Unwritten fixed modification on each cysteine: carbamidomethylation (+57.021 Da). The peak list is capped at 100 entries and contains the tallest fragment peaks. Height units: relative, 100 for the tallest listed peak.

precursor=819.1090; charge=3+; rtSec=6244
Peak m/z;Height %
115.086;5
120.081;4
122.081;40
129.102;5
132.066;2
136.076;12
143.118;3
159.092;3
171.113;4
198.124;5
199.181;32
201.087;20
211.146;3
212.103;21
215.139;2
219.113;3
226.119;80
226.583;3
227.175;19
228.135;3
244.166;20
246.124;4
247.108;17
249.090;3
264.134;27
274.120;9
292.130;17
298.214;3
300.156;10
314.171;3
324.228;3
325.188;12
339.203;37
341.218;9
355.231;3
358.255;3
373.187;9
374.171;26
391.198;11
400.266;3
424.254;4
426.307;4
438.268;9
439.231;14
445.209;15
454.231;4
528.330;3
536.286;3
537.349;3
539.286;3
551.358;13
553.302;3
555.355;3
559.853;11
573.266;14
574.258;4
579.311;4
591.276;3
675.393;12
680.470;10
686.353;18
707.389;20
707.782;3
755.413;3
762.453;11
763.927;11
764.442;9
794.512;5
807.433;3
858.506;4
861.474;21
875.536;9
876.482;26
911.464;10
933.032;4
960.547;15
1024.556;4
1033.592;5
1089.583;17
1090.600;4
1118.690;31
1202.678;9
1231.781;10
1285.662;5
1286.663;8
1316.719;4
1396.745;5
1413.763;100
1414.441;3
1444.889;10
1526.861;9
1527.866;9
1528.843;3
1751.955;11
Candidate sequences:
* QYVAEIPQIPNLEVWFQRPK, probability 99%
Formula: C116H175N29O30; Precursor mass error: -0.3 ppm; Cleavages seen: 15 of 19; Taxon: Solanum lycopersicum
Ion assignments:
F immonium: 120.081
y1-18: 129.102
Y immonium: 136.076
VA-28 internal: 143.118
W immonium: 159.092
VA internal: 171.113
PQ-28 internal: 198.124
AE internal: 201.087
IP internal: 211.146
PN internal: 212.103
PQ internal: 226.119
NL internal: 228.135
y2: 244.166
a2: 264.134
b2-18: 274.120
b2: 292.130
VAE internal: 300.156
AEI internal: 314.171
IPN internal: 325.188
IPQ internal: 339.203
b3-18: 373.187
b3-17: 374.171
b3: 391.198
y3: 400.266
IPNL internal: 438.268
b4-17: 445.209
PNLE internal: 454.231
y4: 528.330
y8-18^2: 536.286
PNLEV internal: 553.302
b5-18: 573.266
b5-17: 574.258
b5: 591.276
y5: 675.393
b6-18: 686.353
y11^2: 707.389
y12-17^2: 755.413
y12^2: 763.927
y6: 861.474
y14^2: 876.482
b8-18: 911.464
y15^2: 933.032
y7: 960.547
b9-18: 1024.556
y8: 1089.583
y9: 1202.678
y10: 1316.719
y11-17: 1396.745
y11: 1413.763
y12: 1526.861
y12 13C: 1527.866
y14: 1751.955

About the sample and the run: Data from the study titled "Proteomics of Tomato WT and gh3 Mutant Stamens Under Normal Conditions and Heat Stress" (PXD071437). The origin of the sample is Solanum lycopersicum. Protein digestion was performed with trypsin. The instrument was Q Exactive.